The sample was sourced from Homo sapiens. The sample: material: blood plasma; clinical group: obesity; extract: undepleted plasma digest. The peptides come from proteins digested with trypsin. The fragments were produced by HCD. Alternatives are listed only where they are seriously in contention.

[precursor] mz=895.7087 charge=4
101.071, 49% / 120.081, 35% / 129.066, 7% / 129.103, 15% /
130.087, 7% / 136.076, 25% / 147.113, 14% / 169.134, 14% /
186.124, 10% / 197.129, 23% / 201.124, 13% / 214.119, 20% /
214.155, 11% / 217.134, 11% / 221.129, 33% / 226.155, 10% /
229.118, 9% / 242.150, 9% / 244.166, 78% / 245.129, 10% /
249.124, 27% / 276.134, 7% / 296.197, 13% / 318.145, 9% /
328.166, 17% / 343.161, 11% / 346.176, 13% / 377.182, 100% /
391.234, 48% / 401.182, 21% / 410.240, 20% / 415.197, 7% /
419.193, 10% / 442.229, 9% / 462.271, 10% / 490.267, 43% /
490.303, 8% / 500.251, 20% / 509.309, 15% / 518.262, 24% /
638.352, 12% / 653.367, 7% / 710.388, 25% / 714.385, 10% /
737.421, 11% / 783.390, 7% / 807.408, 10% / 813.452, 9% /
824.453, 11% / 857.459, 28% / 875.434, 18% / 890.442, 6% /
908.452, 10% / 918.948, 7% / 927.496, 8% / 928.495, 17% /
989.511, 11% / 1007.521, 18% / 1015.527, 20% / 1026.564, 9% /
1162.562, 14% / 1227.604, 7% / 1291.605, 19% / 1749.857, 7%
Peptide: TFQIPGYTVPVVNVEVSPFTIEM(ox)SAFGYVFPK (confident)
Modified residues: oxidation on M23
Formula: C171H251N35O47S
Explained intensity: 90%
Neutral mass: 3578.806 Da
Interpreted peaks: b3 at 377.182; y2 at 244.166; immonium Q at 101.071; y3 at 391.234; b4 at 490.267; immonium F at 120.081; a2 at 221.129; y7 at 857.459; b2 at 249.124; immonium Y at 136.076; y6 at 710.388; internal-PGYTV at 518.262; internal-VP at 197.129; internal-VN at 214.119; internal-PVVN at 410.240; y9 at 1015.527; y11 at 1291.605; b9 at 1007.521; y15++ at 875.434; y8 at 928.495; internal-PFT-H2O at 328.166; y1-H2O at 129.103; internal-PVVNV at 509.309; internal-VP-CO at 169.134; y1 at 147.113; y10 at 1162.562; internal-TV at 201.124; internal-PFT at 346.176; internal-VPV at 296.197; internal-PVVNVE at 638.352; b9-H2O at 989.511; internal-NVE at 343.161; internal-QI-CO at 214.155; internal-PF-CO at 217.134; internal-PGYT at 419.193; internal-VN-CO at 186.124; internal-PF at 245.129; b8 at 908.452; y2-H2O at 226.155; a4 at 462.271; b7 at 807.408; internal-QI at 242.150; internal-VE at 229.118; internal-VNVE at 442.229; internal-PGY at 318.145; y4 at 490.303; y11-CH4SO at 1227.604; internal-FQ at 276.134; y16++ at 918.948; y15 at 1749.857; y5 at 653.367; y1-NH3 at 130.087; b8-H2O at 890.442